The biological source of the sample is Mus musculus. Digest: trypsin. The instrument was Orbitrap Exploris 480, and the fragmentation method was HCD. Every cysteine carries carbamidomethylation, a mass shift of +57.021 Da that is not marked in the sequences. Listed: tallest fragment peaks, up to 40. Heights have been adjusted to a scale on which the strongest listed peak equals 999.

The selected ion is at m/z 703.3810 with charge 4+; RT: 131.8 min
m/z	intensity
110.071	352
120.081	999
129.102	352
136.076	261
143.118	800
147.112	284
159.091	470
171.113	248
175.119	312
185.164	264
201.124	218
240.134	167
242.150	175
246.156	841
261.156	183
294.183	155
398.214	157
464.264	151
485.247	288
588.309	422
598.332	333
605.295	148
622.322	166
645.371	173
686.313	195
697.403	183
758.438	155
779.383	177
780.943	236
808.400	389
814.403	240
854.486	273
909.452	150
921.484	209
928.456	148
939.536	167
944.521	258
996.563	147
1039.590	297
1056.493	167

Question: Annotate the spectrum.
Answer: 110.071 immonium H; 120.081 immonium F; 129.102 y1-H2O; 143.118 a2; 147.112 y1; 171.113 b2; 201.124 int(IS); 240.134 b3-H2O; 242.150 int(QL); 261.156 y2; 398.214 y3; 485.247 y4; 598.332 y5; 605.295 b6; 645.371 y11^2+; 697.403 y6; 780.943 y14^2+; 854.486 y15^2+; 928.456 b18-NH3^2+; 939.536 y17^2+; 996.563 y18^2+; 1039.590 y9

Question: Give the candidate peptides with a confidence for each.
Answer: GISSM[Oxidation]LDVNGLFSLAHITQLVLSHNK 90%